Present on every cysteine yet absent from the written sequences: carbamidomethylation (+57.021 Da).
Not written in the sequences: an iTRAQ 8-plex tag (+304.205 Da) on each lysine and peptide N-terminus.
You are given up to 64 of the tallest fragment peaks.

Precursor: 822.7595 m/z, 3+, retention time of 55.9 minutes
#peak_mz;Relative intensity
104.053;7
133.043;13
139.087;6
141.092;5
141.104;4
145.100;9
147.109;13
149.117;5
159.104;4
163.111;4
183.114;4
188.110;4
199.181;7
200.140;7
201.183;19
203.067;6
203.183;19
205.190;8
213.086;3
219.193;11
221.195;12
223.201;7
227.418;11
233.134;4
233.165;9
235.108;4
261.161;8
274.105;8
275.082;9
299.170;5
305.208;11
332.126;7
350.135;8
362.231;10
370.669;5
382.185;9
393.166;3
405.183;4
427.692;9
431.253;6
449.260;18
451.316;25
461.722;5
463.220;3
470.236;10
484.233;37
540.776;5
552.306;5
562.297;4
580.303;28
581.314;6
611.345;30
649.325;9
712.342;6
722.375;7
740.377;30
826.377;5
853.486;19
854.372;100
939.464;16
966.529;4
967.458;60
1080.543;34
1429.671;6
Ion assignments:
- M immonium, 104.05
- C(cam) immonium, 133.04
- int(SD), 203.07
- int(FS), 235.11
- int(FSD), 350.14
- b1, 362.23
- b2-H2O, 431.25
- b2, 449.26
- y1, 451.32
- a3, 552.31
- b3-H2O, 562.30
- b3, 580.30
- y2, 611.35
- y3-H2O, 722.38
- a5, 826.38
- b5, 854.37
- a6, 939.46
- b6, 967.46
- b7, 1080.54
- b10, 1429.67
Top candidate: GSMCNILFSDALLECK [99%]
Precursor error: -0.5 ppm
Intensity explained: 50%
Bonds covered: 9 of 15
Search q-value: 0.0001
Protein match: OTU deubiquitinase with linear linkage specificity like (OTULINL, A0A452DM51)
Taxon: Capra hircus
Observed mass: 2465.257 Da
Order taken from the database: C4-N5, F8-D10, A11-E14

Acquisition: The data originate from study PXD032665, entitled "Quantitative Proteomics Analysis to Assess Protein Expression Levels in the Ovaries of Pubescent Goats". Derived from Capra hircus. Conditions of this sample: strain: Anhui white goat; material: ovary; itraq mix: prepubertal and pubertal ovaries. Protein cleavage by trypsin. These spectra were measured on Q Exactive HF.